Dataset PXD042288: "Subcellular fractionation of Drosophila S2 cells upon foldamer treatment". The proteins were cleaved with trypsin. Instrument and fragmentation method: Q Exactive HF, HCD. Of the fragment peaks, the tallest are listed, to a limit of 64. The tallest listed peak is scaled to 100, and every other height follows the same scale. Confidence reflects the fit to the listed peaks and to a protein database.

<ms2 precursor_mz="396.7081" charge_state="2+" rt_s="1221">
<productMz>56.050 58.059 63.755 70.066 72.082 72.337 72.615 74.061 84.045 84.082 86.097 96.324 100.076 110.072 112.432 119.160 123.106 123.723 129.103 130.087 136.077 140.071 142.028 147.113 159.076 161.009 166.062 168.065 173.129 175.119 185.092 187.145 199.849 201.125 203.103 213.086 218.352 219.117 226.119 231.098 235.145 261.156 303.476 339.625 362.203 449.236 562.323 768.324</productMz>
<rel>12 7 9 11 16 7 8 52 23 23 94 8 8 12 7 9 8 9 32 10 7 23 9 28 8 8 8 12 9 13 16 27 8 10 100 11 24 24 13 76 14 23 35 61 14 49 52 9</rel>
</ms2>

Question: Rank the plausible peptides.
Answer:
* TEISTNK - almost certain

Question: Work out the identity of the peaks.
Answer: y1 147.113, y2 261.156, y3 362.203, y4 449.236, y5 562.323, b2 231.098, y1-H2O 129.103, y1-NH3 130.087, b2-H2O 213.086, a1 74.061, a2 203.103, int. IS-CO 173.129, int. IS 201.125, imm(E-H2O) 84.045, imm(K-NH3) 84.082, imm(L/I) 86.097

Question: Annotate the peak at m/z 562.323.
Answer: You are looking at y5 at m/z 562.323, which corresponds to the last 5 residues (ISTNK), charge 1+.